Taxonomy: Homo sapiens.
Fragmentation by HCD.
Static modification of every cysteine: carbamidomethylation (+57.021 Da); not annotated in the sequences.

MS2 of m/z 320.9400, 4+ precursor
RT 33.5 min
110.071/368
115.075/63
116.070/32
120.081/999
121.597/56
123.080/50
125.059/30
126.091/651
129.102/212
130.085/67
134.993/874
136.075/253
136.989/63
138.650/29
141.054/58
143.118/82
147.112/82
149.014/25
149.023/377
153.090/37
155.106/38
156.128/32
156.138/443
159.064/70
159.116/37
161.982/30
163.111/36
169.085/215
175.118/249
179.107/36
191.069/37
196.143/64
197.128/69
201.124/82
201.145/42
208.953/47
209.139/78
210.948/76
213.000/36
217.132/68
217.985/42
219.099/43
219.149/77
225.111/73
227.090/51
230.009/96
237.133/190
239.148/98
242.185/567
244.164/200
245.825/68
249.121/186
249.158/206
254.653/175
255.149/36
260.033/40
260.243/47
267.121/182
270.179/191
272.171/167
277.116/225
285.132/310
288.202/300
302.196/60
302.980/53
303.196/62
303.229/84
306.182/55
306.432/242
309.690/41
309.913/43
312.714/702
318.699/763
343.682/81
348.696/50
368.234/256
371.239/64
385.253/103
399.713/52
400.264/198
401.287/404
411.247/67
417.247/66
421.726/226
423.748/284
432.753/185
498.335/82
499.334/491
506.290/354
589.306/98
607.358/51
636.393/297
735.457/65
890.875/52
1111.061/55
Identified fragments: [(147.11, "y1"), (244.16, "y2"), (400.26, "y3"), (499.33, "y4"), (636.39, "y5"), (318.70, "y5^2"), (735.46, "y6"), (368.23, "y6^2"), (245.83, "y6^3"), (432.75, "y7^2"), (506.29, "y8^2"), (270.18, "b2"), (417.25, "b3"), (129.10, "y1-H2O"), (130.09, "y1-NH3"), (423.75, "y7-H2O^2"), (143.12, "a1"), (242.19, "a2"), (110.07, "H immonium"), (120.08, "F immonium")]
Proposed sequence: [Acetyl]-KVFEVHVRPK
ID confidence: 75%
Other contenders: K[Acetyl]VFEVHVRPK (confidence 10%)
The fragments leave the site open.
Protein's organism: Homo sapiens
Observed mass: 1279.731 Da